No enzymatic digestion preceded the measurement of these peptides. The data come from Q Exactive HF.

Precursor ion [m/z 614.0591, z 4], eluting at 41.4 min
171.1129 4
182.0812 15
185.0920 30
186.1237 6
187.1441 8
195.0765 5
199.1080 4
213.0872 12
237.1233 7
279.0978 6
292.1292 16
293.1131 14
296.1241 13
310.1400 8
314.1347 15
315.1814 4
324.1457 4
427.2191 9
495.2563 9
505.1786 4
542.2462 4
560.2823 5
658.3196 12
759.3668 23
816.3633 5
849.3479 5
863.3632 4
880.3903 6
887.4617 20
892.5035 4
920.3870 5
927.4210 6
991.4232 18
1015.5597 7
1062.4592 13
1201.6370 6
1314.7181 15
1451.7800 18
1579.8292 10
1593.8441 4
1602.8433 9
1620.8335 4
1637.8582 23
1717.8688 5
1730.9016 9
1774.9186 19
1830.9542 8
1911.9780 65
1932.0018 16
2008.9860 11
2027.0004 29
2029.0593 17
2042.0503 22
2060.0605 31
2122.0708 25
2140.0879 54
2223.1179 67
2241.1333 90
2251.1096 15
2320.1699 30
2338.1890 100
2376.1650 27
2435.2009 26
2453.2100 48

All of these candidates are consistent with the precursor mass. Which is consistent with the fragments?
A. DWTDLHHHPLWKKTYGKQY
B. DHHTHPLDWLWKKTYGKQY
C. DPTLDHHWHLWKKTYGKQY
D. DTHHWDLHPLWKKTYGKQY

C fits best.

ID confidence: 0.99
Fragment annotation:
182.0812	y(1) +Y
310.1400	y(2) +Q
495.2563	y(4) +GK
658.3196	y(5) +Y
759.3668	y(6) +T
887.4617	y(7) +K
1015.5597	y(8) +K
1201.6370	y(9) +W
1314.7181	y(10) +L
1451.7800	y(11) +H
1637.8582	y(12) +W
1774.9186	y(13) +H
1911.9780	y(14) +H
2027.0004	y(15) +D
2140.0879	y(16) +L
2241.1333	y(17) +T
2338.1890	y(18) +P
213.0872	b(2) +DP
314.1347	b(3) +T
427.2191	b(4) +L
542.2462	b(5) +D
816.3633	b(7) +HH
292.1292	y(2)-18
293.1131	y(2)-17
1620.8335	y(12)-17
2008.9860	y(15)-18
2122.0708	y(16)-18
2223.1179	y(17)-18
2320.1699	y(18)-18
195.0765	b(2)-18
296.1241	b(3)-18
185.0920	a(2)
2453.2100	prec
171.1129	int(PT-28)
186.1237	int(GK)
199.1080	int(PT)
315.1814	int(WK)
324.1457	int(HW)